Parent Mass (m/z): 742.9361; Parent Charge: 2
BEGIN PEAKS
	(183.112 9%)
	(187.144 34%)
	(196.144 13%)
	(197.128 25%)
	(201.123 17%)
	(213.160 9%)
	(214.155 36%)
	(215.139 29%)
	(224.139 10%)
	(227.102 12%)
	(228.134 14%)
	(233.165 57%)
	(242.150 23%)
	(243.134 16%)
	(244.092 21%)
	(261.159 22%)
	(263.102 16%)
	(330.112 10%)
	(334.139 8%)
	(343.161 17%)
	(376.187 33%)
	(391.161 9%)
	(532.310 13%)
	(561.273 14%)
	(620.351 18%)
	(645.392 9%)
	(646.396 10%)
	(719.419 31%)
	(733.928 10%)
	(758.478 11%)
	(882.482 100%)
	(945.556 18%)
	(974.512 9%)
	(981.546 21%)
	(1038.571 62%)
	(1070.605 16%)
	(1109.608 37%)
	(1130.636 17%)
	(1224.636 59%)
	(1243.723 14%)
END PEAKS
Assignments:
  1070.61 y10
  215.14 b2 +TL
  197.13 b2-H2O
  187.14 a2
  733.93 precursor-H2O++
Peptide: TLLSPEGVVTELVK
Estimated probability: 0.60
Other contenders: QIIGQWLLGNTLK at M+1 [0.20]
Neutral mass: 1483.858 Da

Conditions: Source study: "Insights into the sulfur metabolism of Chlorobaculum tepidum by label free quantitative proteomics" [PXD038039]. The sample was obtained from Chlorobaculum tepidum TLS. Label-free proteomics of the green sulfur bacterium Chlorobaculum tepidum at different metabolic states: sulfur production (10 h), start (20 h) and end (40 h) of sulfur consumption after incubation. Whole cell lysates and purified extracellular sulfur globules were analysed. Experimental condition: material: whole cell lysate; time: 20 hours post incubation. Digestion was done with trypsin. MS/MS fragmentation: HCD.